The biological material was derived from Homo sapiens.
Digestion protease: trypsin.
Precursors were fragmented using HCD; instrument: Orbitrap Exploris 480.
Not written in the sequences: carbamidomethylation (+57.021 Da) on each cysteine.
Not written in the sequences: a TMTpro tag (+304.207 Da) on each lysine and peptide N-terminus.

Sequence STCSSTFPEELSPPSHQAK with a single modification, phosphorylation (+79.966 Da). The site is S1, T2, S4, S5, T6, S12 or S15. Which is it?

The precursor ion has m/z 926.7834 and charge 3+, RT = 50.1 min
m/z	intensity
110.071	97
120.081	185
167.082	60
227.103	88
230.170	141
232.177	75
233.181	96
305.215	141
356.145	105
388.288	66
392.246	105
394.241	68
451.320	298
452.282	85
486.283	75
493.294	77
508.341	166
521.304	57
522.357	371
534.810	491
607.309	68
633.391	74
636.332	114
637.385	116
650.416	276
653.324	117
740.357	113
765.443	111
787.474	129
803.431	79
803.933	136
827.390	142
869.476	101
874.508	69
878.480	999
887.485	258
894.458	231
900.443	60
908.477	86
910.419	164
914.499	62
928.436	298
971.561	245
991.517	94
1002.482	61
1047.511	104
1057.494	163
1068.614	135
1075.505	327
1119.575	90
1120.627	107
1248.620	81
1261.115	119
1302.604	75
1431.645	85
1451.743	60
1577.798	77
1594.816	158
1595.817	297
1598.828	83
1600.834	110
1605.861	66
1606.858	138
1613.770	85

A modification at S12 accounts for y7++ at 534.810, y6+ at 971.561 and y7+ at 1068.614, whereas one at S15 does not. Ion(s) b6+ at 928.436 and b7+ at 1075.505: match for S12, no match for T6. S12, not S5, is consistent with b5+ at 827.390, b6+ at 928.436 and b7+ at 1075.505. The residue carrying it is S12: STCSSTFPEELS(+79.97)PPSHQAK.

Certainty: confident
Peak annotations:
| m/z | ion |
|---|---|
| 451.320 | y1+ |
| 522.357 | y2+ |
| 650.416 | y3+ |
| 787.474 | y4+ |
| 394.241 | y4++ |
| 874.508 | y5+ |
| 971.561 | y6+ |
| 486.283 | y6++ |
| 1068.614 | y7+ |
| 534.810 | y7++ |
| 392.246 | b1+ |
| 493.294 | b2+ |
| 653.324 | b3+ |
| 740.357 | b4+ |
| 827.390 | b5+ |
| 928.436 | b6+ |
| 1075.505 | b7+ |
| 633.391 | y3-NH3+ |
| 1605.861 | y12-H3PO4+ |
| 803.431 | y12-H3PO4++ |
| 910.419 | b6-H2O+ |
| 1057.494 | b7-H2O+ |
| 900.443 | a6+ |
| 1047.511 | a7+ |
| 227.103 | int(PE) |
| 356.145 | int(PEE) |
| 110.071 | H immonium |
| 120.081 | F immonium |
| 305.215 | intact tag |
| 803.933 | y12-H3PO4++ isotope |